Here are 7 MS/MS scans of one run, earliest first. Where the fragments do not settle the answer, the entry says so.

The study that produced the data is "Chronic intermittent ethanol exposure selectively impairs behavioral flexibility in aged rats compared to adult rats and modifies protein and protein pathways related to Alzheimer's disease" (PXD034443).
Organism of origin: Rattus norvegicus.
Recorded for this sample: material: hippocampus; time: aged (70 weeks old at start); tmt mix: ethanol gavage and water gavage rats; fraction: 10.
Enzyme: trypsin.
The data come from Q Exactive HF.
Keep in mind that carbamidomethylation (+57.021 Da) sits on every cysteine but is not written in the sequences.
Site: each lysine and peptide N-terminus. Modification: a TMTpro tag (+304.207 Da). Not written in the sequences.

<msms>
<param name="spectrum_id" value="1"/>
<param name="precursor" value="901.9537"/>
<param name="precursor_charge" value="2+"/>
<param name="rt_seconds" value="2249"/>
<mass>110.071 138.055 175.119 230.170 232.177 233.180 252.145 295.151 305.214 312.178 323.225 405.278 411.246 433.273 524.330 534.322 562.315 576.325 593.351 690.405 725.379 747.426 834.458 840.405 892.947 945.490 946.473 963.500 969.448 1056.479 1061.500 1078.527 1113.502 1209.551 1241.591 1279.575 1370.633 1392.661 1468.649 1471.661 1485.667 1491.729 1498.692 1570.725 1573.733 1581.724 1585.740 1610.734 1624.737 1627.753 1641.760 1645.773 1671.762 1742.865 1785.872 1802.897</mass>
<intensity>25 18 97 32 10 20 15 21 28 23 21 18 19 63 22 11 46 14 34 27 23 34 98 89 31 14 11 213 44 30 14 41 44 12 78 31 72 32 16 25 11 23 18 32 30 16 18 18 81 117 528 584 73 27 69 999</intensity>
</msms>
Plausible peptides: {"QEYDESGPS[Dehydrated]IVHR": "90%"}
Explained intensity: 57% | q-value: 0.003
Fragment matches: 110.071 -> imm(H), 175.119 -> y1, 295.151 -> y2-NH3, 305.214 -> cleaved tag, 312.178 -> y2, 405.278 -> a1, 411.246 -> y3, 433.273 -> b1, 524.330 -> y4, 534.322 -> a2, 562.315 -> b2, 576.325 -> y5-NH3, 593.351 -> y5, 690.405 -> y6, 725.379 -> b3, 747.426 -> y7, 834.458 -> y8, 840.405 -> b4, 892.947 -> prec-H2O++, 945.490 -> y9-H2O, 946.473 -> y9-NH3, 963.500 -> y9, 969.448 -> b5, 1056.479 -> b6, 1061.500 -> y10-NH3, 1078.527 -> y10, 1113.502 -> b7, 1241.591 -> y11, 1279.575 -> b9, 1370.633 -> y12, 1392.661 -> b10, 1491.729 -> b11, 1802.897 -> prec

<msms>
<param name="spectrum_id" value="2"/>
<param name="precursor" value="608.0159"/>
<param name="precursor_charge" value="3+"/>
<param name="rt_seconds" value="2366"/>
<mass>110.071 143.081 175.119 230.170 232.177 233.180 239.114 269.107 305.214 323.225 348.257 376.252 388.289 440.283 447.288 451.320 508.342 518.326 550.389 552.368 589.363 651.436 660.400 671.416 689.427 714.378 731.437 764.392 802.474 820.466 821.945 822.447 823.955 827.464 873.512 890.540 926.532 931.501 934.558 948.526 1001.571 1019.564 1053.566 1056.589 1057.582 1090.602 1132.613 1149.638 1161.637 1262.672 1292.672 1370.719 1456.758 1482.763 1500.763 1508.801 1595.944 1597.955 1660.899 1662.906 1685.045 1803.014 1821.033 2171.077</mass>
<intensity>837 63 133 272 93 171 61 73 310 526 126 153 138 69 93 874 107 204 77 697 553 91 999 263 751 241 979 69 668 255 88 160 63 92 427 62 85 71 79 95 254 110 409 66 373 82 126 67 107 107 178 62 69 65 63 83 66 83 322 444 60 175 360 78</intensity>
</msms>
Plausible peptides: {"AAAAAAAAQMHTK picked at isotope +1": "99%"}
Explained intensity: 64% | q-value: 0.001 | Protein's organism: Rattus norvegicus
Fragment matches: 110.071 -> imm(H), 143.081 -> int(AA), 239.114 -> int(HT), 269.107 -> int(MH), 305.214 -> cleaved tag, 348.257 -> a1, 376.252 -> b1, 447.288 -> b2, 451.320 -> y1, 518.326 -> b3, 552.368 -> y2, 589.363 -> b4, 660.400 -> b5, 671.416 -> y3-H2O, 689.427 -> y3, 731.437 -> b6, 802.474 -> b7, 820.466 -> y4, 873.512 -> b8, 931.501 -> y5-NH3, 948.526 -> y5, 1001.571 -> b9, 1019.564 -> y6, 1090.602 -> y7, 1132.613 -> b10, 1161.637 -> y8, 1370.719 -> b12, 1821.033 -> prec

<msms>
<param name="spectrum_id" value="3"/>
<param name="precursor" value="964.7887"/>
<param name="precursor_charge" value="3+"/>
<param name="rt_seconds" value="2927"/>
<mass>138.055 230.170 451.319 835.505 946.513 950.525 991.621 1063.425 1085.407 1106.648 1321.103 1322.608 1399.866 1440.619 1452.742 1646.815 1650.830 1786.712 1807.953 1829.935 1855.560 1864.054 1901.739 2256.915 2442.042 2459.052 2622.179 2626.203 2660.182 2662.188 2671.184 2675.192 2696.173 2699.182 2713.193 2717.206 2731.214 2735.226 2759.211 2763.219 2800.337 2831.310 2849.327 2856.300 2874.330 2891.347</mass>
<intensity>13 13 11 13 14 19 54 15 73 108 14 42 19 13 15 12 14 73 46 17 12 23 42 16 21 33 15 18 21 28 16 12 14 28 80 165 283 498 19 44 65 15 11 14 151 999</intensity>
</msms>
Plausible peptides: {"ECCHGDLLECADDRAELAK + a sodium ion in place of a proton (+21.982 Da) (site open)": "40%", "other": "60%"}
Fragment matches: 451.319 -> y1, 991.621 -> y6, 1085.407 -> b6, 1106.648 -> y7, 1440.619 -> b9, 1452.742 -> y10, 1786.712 -> b12, 1807.953 -> y13, 1901.739 -> b13, 2442.042 -> b18

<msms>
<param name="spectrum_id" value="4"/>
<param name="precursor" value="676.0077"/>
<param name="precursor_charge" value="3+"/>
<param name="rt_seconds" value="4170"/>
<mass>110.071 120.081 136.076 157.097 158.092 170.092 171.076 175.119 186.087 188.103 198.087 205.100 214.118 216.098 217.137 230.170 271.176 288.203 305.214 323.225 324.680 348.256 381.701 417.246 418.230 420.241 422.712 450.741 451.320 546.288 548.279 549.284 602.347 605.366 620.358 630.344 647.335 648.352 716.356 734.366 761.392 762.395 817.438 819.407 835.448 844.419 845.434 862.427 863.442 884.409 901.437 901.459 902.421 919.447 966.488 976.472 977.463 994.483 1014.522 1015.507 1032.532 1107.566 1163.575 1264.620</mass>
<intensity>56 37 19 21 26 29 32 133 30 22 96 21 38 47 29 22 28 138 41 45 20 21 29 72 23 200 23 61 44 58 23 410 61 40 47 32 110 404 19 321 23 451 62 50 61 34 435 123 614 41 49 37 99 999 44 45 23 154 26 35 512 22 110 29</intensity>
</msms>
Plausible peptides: {"N[Deamidated]EVNTMLGQSTEELR": "99%"}
Explained intensity: 88% | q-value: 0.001
Fragment matches: 158.092 -> y1-NH3, 175.119 -> y1, 186.087 -> int(GQ), 188.103 -> int(NT-CO), 198.087 -> int(NT-H2O), 214.118 -> int(VN), 216.098 -> int(NT), 271.176 -> y2-NH3, 288.203 -> y2, 305.214 -> cleaved tag, 417.246 -> y3, 420.241 -> b1, 422.712 -> y7-H2O++, 546.288 -> y4, 549.284 -> b2, 620.358 -> a3, 630.344 -> b3-H2O, 647.335 -> y5, 648.352 -> b3, 716.356 -> y6-H2O, 734.366 -> y6, 762.395 -> b4, 835.448 -> a5, 844.419 -> y7-H2O, 845.434 -> b5-H2O, 862.427 -> y7, 863.442 -> b5, 901.437 -> y8-H2O, 902.421 -> y8-NH3, 919.447 -> y8, 966.488 -> a6, 976.472 -> b6-H2O, 977.463 -> b6-NH3, 994.483 -> b6, 1014.522 -> y9-H2O, 1015.507 -> y9-NH3, 1032.532 -> y9, 1107.566 -> b7, 1163.575 -> y10, 1264.620 -> y11

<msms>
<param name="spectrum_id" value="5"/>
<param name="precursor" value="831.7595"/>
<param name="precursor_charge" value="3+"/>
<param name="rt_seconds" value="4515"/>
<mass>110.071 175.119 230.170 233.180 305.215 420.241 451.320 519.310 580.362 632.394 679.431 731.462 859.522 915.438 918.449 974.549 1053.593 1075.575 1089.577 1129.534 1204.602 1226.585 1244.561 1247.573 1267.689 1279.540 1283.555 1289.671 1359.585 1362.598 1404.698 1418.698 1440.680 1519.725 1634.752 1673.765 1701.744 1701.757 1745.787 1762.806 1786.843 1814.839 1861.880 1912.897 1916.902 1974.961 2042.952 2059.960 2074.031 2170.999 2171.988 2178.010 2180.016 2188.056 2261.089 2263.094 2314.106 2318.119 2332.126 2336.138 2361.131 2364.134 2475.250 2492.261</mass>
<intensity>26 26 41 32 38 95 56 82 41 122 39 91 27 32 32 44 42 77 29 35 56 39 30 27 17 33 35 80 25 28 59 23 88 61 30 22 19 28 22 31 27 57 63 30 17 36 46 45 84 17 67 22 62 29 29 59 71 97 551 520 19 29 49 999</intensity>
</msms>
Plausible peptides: {"DVIVQDDDVDCTLVEK with a sodium ion in place of a proton (+21.982 Da) (unlocalised)": "90%"}
Protein's organism: Rattus norvegicus
Fragment matches: 305.215 -> cleaved tag, 420.241 -> b1, 451.320 -> y1, 519.310 -> b2, 580.362 -> y2, 632.394 -> b3, 679.431 -> y3, 731.462 -> b4, 859.522 -> b5, 974.549 -> b6, 1053.593 -> y6, 1089.577 -> b7, 1204.602 -> b8, 1289.671 -> y8, 1404.698 -> y9, 1440.680 -> b10, 1519.725 -> y10, 1634.752 -> y11, 1673.765 -> a12, 1701.757 -> b12, 1745.787 -> y12-NH3, 1762.806 -> y12, 1786.843 -> a13, 1814.839 -> b13, 1861.880 -> y13, 1974.961 -> y14, 2042.952 -> b15, 2074.031 -> y15

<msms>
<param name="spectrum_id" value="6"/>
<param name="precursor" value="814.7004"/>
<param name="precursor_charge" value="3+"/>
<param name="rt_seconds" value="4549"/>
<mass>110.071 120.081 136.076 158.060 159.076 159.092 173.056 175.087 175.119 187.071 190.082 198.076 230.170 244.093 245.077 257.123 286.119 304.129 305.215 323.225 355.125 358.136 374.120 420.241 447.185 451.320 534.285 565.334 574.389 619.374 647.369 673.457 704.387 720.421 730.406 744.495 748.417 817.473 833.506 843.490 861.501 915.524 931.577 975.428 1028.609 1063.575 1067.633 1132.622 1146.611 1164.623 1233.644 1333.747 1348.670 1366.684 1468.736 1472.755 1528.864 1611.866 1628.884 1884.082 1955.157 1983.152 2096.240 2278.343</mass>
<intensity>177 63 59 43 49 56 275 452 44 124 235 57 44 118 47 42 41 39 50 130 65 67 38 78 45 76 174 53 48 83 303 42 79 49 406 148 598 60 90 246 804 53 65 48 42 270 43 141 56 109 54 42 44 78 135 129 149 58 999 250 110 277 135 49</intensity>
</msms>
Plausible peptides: {"DNLTLW[Oxidation]TSDQQDEEAGEGN": "90%"}
Explained intensity: 52% | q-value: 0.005 | Protein's organism: Rattus norvegicus
Fragment matches: 159.076 -> int(GE-CO), 159.092 -> imm(W), 173.056 -> y2-NH3, 187.071 -> int(GE), 190.082 -> y2, 244.093 -> int(DQ), 245.077 -> int(DE), 257.123 -> int(QQ), 286.119 -> int(W[Oxidation]T-H2O), 304.129 -> int(W[Oxidation]T), 305.215 -> cleaved tag, 358.136 -> y4-H2O, 374.120 -> int(DEE), 420.241 -> b1, 447.185 -> y5, 534.285 -> b2, 619.374 -> a3, 647.369 -> b3, 720.421 -> a4, 730.406 -> b4-H2O, 748.417 -> b4, 833.506 -> a5, 843.490 -> b5-H2O, 861.501 -> b5, 1063.575 -> b6, 1146.611 -> b7-H2O, 1164.623 -> b7, 1233.644 -> b8-H2O, 1348.670 -> b9-H2O, 1366.684 -> b9

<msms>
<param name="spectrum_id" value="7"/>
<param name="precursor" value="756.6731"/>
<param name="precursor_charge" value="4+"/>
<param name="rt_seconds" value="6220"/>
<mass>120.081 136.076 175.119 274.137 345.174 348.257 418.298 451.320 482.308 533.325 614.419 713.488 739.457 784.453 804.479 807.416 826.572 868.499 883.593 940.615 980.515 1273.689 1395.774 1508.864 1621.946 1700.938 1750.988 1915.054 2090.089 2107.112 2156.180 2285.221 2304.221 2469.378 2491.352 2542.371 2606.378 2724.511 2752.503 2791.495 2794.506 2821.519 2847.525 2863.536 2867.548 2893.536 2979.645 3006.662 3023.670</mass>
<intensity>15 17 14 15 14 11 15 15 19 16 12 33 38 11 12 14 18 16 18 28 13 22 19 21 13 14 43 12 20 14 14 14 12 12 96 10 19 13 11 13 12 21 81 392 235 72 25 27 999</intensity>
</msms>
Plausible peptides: no confident match